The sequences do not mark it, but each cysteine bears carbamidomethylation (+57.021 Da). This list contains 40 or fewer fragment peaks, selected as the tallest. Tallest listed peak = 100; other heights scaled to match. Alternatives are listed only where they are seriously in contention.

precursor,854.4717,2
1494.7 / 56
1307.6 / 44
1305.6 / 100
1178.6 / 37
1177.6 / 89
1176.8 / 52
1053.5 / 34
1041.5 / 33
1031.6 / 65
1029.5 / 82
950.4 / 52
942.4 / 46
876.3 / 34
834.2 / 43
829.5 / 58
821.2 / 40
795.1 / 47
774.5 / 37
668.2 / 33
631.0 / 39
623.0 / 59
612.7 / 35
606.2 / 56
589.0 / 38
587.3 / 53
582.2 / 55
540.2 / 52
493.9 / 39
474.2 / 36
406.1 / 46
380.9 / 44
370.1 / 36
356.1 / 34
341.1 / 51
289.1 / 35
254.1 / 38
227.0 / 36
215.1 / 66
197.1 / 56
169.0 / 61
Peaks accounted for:
- 197.1: b2-H2O
- 215.1: b2
- 254.1: b3-H2O
- 474.2: y4
- 587.3: y5
- 589.0: y10++
- 829.5: y7
- 942.4: y8
- 1029.5: y9
- 1176.8: y10
- 1305.6: y11
Best match: LTGMEFSLLELLVSR, confident
Chemical formula: C77H130N18O23S; Precursor mass error: +0.7 ppm; Share of listed intensity explained: 32%; Backbone bonds with an ion: 8 of 14; Protein match: Probable transcriptional regulator ycf27 (Tery_0954, Q117I0); Organism: Trichodesmium erythraeum; Precursor neutral mass: 1706.929 Da; Order not shown by the fragments: L1-T2, G3-M4, L9-E10, L12-R15

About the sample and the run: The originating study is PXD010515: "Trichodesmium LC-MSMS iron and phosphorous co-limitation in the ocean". The sample analysed here came from Trichodesmium erythraeum IMS101. The sample: strain: IMS101. Proteins were subjected to digestion with trypsin. Source instrument: Orbitrap Fusion. Fragment tolerance: 0.5 m/z.